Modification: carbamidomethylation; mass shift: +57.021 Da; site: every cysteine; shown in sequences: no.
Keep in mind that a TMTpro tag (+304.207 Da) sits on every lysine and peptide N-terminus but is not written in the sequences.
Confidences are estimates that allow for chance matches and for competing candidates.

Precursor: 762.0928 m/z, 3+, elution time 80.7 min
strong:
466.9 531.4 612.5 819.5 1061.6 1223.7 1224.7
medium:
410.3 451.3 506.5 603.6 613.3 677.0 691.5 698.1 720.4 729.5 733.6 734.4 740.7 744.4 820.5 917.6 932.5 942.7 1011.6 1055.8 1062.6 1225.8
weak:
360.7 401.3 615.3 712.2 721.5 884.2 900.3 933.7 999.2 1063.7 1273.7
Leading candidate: QTWVLEPDPGQGTAVLLR (confidence 0.90)
Modified residues: only the fixed ones | Chemical formula: C97[13C]7H167N25[15N]2O30 | Monoisotopic mass: 2283.2548 Da | Matched intensity: 82% | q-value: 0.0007 | Precursor neutral mass: 2283.257 Da | Order taken from the database: Q1-W3, P7-D8, P9-Q11, G12-V15
Fragment assignments:
360.7,b3 2+
401.3,y3
410.3,b4 2+
466.9,b5 2+
506.5,y10 2+
531.4,b6 2+
612.5,y12 2+
677.0,y13 2+ or b9-H2O 2+
720.4,b3
721.5,b3 isotope
729.5,y7
733.6,y14 2+
819.5,b4
820.5,b4 isotope
884.2,b14-H2O 2+
917.6,y17-H2O 2+
932.5,b5
942.7,b15 2+
999.2,b16 2+
1011.6,y10
1055.8,b17 2+
1061.6,b6
1062.6,b6 isotope
1223.7,y12
1224.7,y12 isotope
1273.7,b8

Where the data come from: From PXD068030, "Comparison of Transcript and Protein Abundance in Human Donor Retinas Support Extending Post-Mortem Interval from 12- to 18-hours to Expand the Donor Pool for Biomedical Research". Sample organism: Homo sapiens. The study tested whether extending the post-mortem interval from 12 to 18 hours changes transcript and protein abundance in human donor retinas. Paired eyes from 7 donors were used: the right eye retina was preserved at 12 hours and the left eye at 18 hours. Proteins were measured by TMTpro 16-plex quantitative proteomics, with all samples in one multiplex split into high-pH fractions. The peptides come from proteins digested with trypsin. Measured on Orbitrap Eclipse (CID). Fragment masses are of low resolution, good to about 0.5 m/z.